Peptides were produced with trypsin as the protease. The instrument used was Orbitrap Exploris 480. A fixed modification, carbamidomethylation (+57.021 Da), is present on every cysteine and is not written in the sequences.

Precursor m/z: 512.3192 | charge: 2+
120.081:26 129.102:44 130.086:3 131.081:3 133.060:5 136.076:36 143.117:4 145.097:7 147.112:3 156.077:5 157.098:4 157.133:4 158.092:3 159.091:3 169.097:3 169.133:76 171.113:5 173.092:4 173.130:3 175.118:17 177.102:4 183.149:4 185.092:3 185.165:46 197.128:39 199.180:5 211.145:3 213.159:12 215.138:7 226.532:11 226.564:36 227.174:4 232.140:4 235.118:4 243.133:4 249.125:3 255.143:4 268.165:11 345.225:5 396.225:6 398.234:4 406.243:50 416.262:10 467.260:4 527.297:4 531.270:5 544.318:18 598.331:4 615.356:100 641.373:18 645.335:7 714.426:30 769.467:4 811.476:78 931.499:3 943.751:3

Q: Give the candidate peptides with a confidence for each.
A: VLPVAQAIGR
Posterior probability: 99%

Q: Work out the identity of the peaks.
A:
143.117: int VA-CO
158.092: y1-NH3
169.133: int PV-CO
171.113: int VA
175.118: y1
183.149: int LP-CO
185.165: a2
197.128: int PV
211.145: int LP
213.159: b2
232.140: y2
268.165: int PVA
345.225: y3
396.225: int PVAQ
406.243: y8²⁺
416.262: y4
467.260: int PVAQA
527.297: y5-NH3
544.318: y5
598.331: y6-NH3
615.356: y6
714.426: y7
811.476: y8

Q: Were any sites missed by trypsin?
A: Zero missed sites.

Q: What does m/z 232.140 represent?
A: Assignment for m/z 232.140: y2, i.e. the last 2 residues (GR), charge 1+.

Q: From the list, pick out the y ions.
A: y1, y2, y3, y4, y5, y6, y7 and y8.